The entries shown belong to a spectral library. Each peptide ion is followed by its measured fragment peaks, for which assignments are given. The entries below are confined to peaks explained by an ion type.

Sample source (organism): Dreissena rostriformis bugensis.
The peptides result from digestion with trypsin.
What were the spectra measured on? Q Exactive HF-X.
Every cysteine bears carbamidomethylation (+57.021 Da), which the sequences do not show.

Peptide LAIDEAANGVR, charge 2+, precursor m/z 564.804
102.06:11 "E immonium"
157.13:52 "a(2)"
175.12:56 "y(1)"
185.13:57 "b(2)"
445.25:15 "y(4)"
516.29:31 "y(5)"
587.33:48 "y(6)"
716.37:55 "y(7)"
831.39:100 "y(8)"
944.48:46 "y(9)"
1015.52:21 "y(10)"
How sure: 99%